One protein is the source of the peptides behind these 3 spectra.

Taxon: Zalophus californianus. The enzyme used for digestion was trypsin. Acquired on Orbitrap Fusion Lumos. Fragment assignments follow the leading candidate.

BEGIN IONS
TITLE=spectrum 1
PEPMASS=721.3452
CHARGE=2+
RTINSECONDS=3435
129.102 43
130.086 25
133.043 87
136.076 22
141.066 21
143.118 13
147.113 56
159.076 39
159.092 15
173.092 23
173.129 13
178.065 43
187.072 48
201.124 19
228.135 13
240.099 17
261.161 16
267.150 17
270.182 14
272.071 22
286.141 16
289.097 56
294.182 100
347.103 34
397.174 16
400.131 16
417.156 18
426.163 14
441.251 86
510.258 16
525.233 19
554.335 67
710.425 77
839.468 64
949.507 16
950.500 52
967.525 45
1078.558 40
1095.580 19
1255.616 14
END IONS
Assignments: 147.113 (y(1) +K), 294.182 (y(2) +F), 441.251 (y(3) +F), 554.335 (y(4) +L), 710.425 (y(6) +GV), 839.468 (y(7) +E), 967.525 (y(8) +Q), 1095.580 (y(9) +Q), 1255.616 (y(10) +C[+57.0215]), 187.072 (b(2) +GE), 347.103 (b(3) +C[+57.0215]), 129.102 (y(1)-18), 130.086 (y(1)-17), 950.500 (y(8)-17), 1078.558 (y(9)-17), 159.076 (a(2)), 261.161 (internal LF), 270.182 (internal GVL), 286.141 (internal EGV), 289.097 (internal C[+57.0215]Q), 417.156 (internal C[+57.0215]QQ), 133.043 (immonium C(cam))
First choice: GEC[+57.0215]QQEGVLFFK [99%]

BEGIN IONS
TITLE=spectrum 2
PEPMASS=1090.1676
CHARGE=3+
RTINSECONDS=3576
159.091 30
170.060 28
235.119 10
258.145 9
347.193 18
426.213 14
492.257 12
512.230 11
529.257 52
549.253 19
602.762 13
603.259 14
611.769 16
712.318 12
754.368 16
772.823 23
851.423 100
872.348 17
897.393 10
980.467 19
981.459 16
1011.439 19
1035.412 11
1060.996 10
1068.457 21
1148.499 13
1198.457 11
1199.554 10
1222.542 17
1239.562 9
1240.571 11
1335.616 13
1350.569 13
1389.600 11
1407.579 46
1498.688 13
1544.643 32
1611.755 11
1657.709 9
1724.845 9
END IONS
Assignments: 347.193 (y(3) +AEK), 549.253 (y(5) +SD), 712.318 (y(6) +Y), 872.348 (y(7) +C[+57.0215]), 1035.412 (y(8) +Y), 1148.499 (y(9) +L), 1350.569 (y(11) +SD), 1407.579 (y(12) +G), 1544.643 (y(13) +H), 772.823 (y(13)^2+), 1657.709 (y(14) +I), 258.145 (b(3) +SLG), 492.257 (b(5) +PH), 897.393 (b(9)), 1011.439 (b(10) +N), 1068.457 (b(11) +G), 1222.542 (b(13) +PG), 611.769 (b(13)^2+), 1335.616 (b(14) +L), 1498.688 (b(15) +Y), 1611.755 (b(16) +L), 1724.845 (b(17) +I), 1060.996 (b(21)^2+), 602.762 (b(13)-18^2+), 603.259 (b(13)-17^2+), 235.119 (internal PH)
First choice: SLGPHSC[+57.0215]SANGPGLYLIHGSDLYC[+57.0215]YSDAEK [99%]

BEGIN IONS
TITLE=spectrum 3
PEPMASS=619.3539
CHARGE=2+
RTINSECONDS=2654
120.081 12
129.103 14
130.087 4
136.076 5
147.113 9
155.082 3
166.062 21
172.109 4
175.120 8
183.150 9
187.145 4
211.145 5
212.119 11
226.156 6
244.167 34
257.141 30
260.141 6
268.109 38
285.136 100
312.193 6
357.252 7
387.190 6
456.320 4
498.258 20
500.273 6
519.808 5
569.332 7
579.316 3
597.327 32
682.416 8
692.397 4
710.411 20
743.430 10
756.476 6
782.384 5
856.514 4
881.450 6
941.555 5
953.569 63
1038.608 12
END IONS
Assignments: 147.113 (y(1) +K), 244.167 (y(2) +P), 357.252 (y(3) +L), 456.320 (y(4) +V), 743.430 (y(7) +TGE), 856.514 (y(8) +I), 953.569 (y(9) +P), 285.136 (b(2) +FH), 782.384 (b(7)), 881.450 (b(8) +V), 129.103 (y(1)-18), 130.087 (y(1)-17), 226.156 (y(2)-18), 257.141 (a(2)), 183.150 (internal PI-28), 211.145 (internal PI), 312.193 (internal PIT), 387.190 (internal TGEV), 498.258 (internal PITGE), 597.327 (internal PITGEV), 120.081 (immonium F)
First choice: FHPITGEVLPK [99%]

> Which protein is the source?
Hemopexin (HPX, A0A6J2C3G1).

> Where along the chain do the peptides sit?
GECQQEGVLFFK (153-164), FHPITGEVLPK (210-220), SLGPHSCSANGPGLYLIHGSDLYCYSDAEK (413-442).

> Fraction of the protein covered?
They cover 53 of 463 residues (11%).